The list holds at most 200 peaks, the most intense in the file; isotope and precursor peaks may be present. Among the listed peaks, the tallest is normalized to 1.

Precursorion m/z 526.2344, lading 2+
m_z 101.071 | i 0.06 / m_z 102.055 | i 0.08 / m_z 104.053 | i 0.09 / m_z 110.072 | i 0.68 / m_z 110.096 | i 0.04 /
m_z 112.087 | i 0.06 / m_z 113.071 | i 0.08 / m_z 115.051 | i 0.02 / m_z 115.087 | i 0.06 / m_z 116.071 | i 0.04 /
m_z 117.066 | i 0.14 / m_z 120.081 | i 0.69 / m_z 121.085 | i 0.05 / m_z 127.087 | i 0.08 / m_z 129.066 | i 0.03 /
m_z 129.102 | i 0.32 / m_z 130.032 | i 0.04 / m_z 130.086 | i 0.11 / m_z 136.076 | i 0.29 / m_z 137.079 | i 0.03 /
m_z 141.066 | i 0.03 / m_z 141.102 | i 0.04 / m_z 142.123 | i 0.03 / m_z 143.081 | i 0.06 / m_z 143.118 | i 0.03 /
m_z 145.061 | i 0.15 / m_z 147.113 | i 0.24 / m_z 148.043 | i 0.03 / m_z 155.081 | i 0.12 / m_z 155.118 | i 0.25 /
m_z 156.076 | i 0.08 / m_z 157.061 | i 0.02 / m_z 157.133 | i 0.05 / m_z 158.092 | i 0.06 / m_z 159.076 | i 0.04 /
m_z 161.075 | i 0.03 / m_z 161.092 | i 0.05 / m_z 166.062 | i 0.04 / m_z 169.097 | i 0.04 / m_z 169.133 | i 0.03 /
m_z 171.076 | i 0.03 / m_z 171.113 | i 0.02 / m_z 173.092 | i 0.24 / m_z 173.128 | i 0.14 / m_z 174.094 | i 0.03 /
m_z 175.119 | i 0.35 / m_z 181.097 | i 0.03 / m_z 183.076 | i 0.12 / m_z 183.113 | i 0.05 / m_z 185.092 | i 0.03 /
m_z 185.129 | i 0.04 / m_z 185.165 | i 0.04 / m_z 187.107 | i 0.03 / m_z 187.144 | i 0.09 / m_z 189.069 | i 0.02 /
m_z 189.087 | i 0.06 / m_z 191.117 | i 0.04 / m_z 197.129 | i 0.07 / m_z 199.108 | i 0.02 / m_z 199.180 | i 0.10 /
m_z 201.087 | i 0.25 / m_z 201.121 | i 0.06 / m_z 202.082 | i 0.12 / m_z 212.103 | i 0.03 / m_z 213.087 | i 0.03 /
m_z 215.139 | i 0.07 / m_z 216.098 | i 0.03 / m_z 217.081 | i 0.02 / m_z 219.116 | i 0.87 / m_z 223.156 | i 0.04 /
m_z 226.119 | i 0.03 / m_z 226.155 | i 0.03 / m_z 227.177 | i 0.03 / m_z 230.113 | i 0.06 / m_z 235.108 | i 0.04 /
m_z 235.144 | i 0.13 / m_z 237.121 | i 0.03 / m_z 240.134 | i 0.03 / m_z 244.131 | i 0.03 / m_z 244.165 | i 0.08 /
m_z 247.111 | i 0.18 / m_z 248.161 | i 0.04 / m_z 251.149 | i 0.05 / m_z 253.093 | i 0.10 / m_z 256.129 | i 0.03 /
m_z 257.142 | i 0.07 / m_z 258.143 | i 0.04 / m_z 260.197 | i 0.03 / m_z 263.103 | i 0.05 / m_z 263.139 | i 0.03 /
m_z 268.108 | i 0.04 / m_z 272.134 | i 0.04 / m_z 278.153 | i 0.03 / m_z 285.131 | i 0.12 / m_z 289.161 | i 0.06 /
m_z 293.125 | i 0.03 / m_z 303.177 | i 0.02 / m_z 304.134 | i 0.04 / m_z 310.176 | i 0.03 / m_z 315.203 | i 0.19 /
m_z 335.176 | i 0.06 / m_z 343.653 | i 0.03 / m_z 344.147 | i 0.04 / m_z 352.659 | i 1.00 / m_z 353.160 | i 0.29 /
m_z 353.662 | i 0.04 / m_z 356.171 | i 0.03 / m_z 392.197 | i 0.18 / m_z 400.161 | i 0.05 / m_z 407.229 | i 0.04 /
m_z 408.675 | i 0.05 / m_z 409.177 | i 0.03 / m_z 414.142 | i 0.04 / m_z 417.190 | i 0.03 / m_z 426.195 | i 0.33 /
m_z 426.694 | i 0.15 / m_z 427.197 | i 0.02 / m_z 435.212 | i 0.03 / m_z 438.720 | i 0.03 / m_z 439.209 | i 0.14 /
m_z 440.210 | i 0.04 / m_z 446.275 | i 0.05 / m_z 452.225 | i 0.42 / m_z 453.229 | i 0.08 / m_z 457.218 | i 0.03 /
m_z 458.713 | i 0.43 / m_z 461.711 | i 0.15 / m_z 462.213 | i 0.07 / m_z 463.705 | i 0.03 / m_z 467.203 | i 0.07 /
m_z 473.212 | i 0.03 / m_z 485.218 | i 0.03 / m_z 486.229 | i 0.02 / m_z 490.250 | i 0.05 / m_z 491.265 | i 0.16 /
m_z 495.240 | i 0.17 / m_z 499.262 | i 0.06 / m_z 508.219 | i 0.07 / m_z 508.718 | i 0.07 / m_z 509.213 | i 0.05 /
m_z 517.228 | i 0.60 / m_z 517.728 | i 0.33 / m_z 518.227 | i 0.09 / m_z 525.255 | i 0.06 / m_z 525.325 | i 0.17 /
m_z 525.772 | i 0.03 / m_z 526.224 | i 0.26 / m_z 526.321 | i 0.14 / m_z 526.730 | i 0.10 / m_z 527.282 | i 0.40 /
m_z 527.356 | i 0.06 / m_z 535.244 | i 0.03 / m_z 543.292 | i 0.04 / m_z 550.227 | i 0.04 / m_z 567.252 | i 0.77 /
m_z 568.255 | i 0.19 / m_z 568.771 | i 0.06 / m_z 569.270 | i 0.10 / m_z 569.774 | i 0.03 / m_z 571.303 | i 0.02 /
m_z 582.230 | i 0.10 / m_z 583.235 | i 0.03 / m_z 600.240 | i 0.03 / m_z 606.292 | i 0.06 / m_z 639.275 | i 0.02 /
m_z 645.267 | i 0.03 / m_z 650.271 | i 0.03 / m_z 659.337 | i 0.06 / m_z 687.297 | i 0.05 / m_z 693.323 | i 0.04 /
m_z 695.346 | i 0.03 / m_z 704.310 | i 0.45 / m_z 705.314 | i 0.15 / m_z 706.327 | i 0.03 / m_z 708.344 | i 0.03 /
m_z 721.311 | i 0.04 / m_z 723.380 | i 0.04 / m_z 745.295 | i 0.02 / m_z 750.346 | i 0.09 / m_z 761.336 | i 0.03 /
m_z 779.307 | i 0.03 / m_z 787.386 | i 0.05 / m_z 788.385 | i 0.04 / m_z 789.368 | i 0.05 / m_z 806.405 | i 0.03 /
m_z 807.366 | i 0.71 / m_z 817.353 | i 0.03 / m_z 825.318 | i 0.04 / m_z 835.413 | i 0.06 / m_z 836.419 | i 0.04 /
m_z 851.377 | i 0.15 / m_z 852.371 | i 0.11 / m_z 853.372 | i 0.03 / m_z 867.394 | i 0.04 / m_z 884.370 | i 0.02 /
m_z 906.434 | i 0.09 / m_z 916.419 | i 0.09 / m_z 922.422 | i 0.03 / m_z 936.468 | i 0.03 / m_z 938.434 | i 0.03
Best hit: EAFHDYNR 99%
Mods: none; Formula: C46H62N14O15; Monoisotopic mass: 1050.4519 Da; Precursor mass error: +2.2 ppm; Backbone bonds with an ion: 7 of 7; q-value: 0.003; Termini: one end was not made by the enzyme; Order not fixed by the main ion series: none
Matched peaks: 102.055 -> a1, 110.072 -> imm H, 112.087 -> imm R-NH3, 120.081 -> imm F, 121.085 -> imm F M+1, 136.076 -> imm Y, 137.079 -> imm Y M+1, 158.092 -> y1-NH3, 173.092 -> a2, 174.094 -> a2 M+1, 175.119 -> y1, 183.076 -> b2-H2O, 201.087 -> b2, 253.093 -> int. HD, 272.134 -> y2-NH3, 289.161 -> y2, 343.653 -> y5-H2O++, 344.147 -> y5-NH3++, 352.659 -> y5++, 353.160 -> y5++ M+1, 353.662 -> y5++ M+2, 356.171 -> int. AFH, 400.161 -> int. FHD, 417.190 -> y6-H2O++, 426.195 -> y6++, 426.694 -> y6++ M+1, 427.197 -> y6++ M+2, 452.225 -> y3, 453.229 -> y3 M+1, 457.218 -> a4, 461.711 -> y7++, 462.213 -> y7++ M+1, 467.203 -> b4-H2O, 485.218 -> b4, 517.228 -> parent-H2O++, 517.728 -> parent-H2O++ M+1, 518.227 -> parent-H2O++ M+2, 550.227 -> y4-NH3, 567.252 -> y4, 568.255 -> y4 M+1, 582.230 -> b5-H2O, 583.235 -> b5-H2O M+1, 600.240 -> b5, 704.310 -> y5, 705.314 -> y5 M+1, 745.295 -> b6-H2O, 851.377 -> y6, 922.422 -> y7

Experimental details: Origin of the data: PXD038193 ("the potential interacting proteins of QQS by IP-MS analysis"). The sample under study is from Arabidopsis thaliana. Enzyme used for proteolysis: trypsin. The instrument was LTQ, and the fragmentation method was HCD.